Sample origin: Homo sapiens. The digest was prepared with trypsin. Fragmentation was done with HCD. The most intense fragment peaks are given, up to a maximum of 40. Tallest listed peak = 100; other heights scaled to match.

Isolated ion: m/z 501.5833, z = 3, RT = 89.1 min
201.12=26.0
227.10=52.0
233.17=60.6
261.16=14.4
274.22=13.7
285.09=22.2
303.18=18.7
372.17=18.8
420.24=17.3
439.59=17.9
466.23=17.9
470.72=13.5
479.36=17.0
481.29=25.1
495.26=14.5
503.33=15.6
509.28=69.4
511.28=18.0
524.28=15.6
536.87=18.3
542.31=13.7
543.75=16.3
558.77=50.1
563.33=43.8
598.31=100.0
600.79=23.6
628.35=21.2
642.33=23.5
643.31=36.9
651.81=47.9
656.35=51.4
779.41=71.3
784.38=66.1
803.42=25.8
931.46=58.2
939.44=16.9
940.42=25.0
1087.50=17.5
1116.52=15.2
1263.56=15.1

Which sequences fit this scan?
SLWGQFWSAHQR (almost certain)

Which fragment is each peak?
201.12 (b2) | 303.18 (y2) | 372.17 (internal WGQ) | 466.23 (y7 2+) | 511.28 (y4) | 558.77 (y9 2+) | 598.31 (y5) | 643.31 (y10-NH3 2+) | 651.81 (y10 2+) | 784.38 (y6) | 931.46 (y7)

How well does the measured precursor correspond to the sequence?
The theoretical value, m/z 501.5811, yields a relative error of +4.4 ppm.